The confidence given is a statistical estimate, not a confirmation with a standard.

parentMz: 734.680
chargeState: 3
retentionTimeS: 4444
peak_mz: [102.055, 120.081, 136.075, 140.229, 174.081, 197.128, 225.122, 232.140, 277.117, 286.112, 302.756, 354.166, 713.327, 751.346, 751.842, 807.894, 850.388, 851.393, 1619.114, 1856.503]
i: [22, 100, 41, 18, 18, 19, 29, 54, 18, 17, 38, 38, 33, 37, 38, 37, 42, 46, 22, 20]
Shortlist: {"(pyro)-QLEFSLFDFELHATHGDGR": 0.90}
Chemical formula: C100H140N26O31; Monoisotopic mass: 2201.0178 Da; Intensity explained: 75%; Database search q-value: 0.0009; Residues whose order the peaks leave open: Q1-L2, F7-L11, A13-D17, G18-R19
Interpreted peaks: 102.055 = Imm-E; 120.081 = Imm-F; 197.128 = a2; 225.122 = b2; 232.140 = y2; 277.117 = int(EF); 354.166 = b3; 713.327 = y7; 751.346 = y13^2; 751.842 = y13^2 iso1; 807.894 = y14^2; 850.388 = y8; 851.393 = y15^2

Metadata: For digestion, trypsin was used.